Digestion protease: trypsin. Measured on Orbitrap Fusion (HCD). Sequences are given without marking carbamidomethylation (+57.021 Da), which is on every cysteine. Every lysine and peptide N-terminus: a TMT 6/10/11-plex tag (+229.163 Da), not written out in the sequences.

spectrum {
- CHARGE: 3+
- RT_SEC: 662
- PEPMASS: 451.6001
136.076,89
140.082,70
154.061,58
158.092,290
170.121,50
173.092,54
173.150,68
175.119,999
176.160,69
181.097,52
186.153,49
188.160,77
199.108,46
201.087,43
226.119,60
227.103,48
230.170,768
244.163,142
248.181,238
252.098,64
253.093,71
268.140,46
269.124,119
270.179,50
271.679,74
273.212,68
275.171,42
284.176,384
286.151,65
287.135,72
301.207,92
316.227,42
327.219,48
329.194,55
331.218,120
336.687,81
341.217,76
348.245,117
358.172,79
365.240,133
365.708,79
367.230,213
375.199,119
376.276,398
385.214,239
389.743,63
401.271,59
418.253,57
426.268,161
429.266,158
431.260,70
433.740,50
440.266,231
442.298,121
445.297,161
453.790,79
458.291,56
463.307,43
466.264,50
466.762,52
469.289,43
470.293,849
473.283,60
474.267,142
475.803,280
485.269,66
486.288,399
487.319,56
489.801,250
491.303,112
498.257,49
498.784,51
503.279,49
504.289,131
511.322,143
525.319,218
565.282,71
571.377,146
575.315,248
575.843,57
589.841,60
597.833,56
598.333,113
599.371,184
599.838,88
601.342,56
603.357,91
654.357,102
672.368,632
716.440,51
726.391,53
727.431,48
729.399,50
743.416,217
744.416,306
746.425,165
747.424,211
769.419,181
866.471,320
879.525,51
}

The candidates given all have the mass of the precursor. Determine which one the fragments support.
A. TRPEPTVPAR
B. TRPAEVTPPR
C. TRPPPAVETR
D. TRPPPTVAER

D
b and y ions matched in the spectrum: 9 for A, 9 for B, 14 for C and 20 for D.

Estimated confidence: 99%
Peak identities:
y1-NH3	158.092
int AE-CO	173.092
y1	175.119
int PT-H2O	181.097
int PT	199.108
int AE	201.087
whole tag	230.170
b2^2	244.163
b3-NH3^2	284.176
y2-H2O	286.151
y2-NH3	287.135
b1	331.218
y6^2	336.687
b4^2	341.217
y3-NH3	358.172
y3	375.199
y7^2	385.214
b5^2	389.743
b6-H2O^2	431.260
y8^2	433.740
b6^2	440.266
int PPTVA	466.264
b2-NH3	470.293
y4	474.267
b2	487.319
b7^2	489.801
int PTVAE	498.257
y9-NH3^2	503.279
b8^2	525.319
y5	575.315
b9^2	589.841
y6-H2O	654.357
y6	672.368
y7	769.419
y8	866.471
b6	879.525